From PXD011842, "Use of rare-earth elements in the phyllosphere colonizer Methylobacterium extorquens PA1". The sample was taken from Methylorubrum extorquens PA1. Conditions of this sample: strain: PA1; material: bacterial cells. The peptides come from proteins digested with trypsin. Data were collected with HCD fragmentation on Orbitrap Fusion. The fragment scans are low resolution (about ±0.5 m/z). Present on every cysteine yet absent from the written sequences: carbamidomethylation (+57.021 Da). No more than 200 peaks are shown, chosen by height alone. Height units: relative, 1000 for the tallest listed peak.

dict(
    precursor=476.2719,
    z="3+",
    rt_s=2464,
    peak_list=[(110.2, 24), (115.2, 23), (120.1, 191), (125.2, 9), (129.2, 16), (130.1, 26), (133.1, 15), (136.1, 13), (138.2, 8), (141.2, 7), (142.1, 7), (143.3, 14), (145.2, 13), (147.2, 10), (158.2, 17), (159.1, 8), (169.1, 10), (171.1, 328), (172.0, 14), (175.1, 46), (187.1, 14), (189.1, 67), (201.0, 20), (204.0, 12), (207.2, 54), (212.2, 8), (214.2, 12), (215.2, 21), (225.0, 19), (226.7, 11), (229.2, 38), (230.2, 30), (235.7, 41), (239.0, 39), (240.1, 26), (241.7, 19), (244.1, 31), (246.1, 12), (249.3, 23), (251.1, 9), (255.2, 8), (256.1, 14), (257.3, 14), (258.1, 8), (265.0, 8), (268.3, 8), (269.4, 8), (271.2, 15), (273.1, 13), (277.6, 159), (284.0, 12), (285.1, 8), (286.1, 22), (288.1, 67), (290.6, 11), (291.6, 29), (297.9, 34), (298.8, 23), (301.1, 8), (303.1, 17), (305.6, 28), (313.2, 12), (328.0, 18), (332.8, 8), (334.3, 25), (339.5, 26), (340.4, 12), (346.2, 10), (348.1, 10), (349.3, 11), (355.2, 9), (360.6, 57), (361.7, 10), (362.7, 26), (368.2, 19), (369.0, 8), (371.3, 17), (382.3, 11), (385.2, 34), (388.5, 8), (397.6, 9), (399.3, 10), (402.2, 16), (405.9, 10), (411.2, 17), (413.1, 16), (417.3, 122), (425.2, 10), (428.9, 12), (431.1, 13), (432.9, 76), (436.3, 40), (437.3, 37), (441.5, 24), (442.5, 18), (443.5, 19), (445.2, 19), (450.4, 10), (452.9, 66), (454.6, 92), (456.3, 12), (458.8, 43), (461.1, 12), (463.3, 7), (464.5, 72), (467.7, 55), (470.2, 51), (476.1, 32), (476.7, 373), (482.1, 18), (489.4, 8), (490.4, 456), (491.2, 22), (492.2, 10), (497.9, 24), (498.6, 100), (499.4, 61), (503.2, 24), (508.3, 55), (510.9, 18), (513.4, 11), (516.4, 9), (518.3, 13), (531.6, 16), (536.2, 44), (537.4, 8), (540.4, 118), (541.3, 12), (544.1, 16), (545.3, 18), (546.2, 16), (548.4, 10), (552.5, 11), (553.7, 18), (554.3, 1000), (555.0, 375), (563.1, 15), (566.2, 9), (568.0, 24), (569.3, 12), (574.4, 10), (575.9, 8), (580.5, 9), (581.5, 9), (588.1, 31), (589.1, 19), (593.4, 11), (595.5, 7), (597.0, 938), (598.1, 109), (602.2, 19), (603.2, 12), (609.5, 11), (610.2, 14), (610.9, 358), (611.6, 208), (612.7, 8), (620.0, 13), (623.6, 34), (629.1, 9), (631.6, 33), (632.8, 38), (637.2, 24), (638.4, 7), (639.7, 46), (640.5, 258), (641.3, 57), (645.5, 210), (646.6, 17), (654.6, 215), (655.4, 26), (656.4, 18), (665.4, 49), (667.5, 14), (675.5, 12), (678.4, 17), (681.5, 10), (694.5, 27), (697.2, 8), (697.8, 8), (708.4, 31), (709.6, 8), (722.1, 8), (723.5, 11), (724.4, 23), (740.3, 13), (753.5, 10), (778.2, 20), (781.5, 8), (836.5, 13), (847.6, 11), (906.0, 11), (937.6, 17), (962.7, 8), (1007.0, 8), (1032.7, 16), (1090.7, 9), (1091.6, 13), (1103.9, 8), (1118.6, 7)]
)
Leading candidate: VRELPLRDQLST
Probability: 0.99
Elemental formula: C61H107N19O20; Matched intensity: 30%; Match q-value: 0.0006; Neutral mass: 1425.794 Da
Peak labels:
m/z 120.1: y1 +T
m/z 207.2: y2 +S
m/z 385.2: b3 +VRE
m/z 498.6: b4 +L
m/z 708.4: b6 +PL
m/z 432.9: b7^2 +R
m/z 490.4: b8^2 +D
m/z 554.3: b9^2 +Q
m/z 610.9: b10^2 +L
m/z 654.6: b11^2 +S
m/z 189.1: y2-H2O
m/z 645.5: b11-H2O^2